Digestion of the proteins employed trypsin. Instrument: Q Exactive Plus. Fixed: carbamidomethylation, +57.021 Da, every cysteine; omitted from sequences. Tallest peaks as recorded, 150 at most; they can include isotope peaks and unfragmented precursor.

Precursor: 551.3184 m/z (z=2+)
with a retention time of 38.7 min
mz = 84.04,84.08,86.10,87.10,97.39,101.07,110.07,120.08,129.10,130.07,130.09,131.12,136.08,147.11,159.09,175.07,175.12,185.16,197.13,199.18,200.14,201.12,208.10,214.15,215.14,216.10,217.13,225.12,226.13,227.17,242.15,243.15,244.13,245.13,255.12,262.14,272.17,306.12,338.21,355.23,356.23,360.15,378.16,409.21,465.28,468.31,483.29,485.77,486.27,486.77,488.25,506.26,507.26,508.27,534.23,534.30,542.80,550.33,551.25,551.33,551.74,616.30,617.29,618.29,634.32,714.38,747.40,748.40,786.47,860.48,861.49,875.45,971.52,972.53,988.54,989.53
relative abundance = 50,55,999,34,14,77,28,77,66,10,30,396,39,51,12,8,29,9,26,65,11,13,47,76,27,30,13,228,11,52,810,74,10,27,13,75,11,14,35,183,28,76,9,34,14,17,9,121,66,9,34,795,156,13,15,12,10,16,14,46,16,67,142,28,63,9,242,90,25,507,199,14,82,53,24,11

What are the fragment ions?
147.11	y1+
262.14	y2+
409.21	y3+
506.26	y4+
634.32	y5+
747.40	y6+
860.48	y7+
988.54	y8+
242.15	b2+
355.23	b3+
468.31	b4+
129.10	y1-H2O+
130.09	y1-NH3+
244.13	y2-H2O+
488.25	y4-H2O+
616.30	y5-H2O+
617.29	y5-NH3+
971.52	y8-NH3+
485.77	y8-H2O++
225.12	b2-NH3+
338.21	b3-NH3+
214.15	a2+
542.80	parent-NH3++
199.18	int IL-CO
217.13	int PF-CO
227.17	int IL
245.13	int PF
360.15	int PFD
483.29	int QILQ
486.27	int LQPF
84.04	immonium Q-NH3
84.08	immonium K-NH3
86.10	immonium L/I
101.07	immonium Q
120.08	immonium F
87.10	immonium L/I M+1
226.13	b2-NH3+ M+1
243.15	b2+ M+1
356.23	b3+ M+1
507.26	y4+ M+1
508.27	y4+ M+2
748.40	y6+ M+1
861.49	y7+ M+1
972.53	y8-NH3+ M+1

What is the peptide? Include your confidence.
LQILQPFDK (high, 99%)

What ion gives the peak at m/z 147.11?
m/z 147.11 is assigned as y1+, that is, the last residue (K), charge 1+.

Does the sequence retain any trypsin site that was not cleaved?
No.

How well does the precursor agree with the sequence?
The deviation from the calculated m/z of 551.3188 is -0.7 ppm.

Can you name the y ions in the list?
y1, y2, y3, y4, y5, y6, y7 and y8.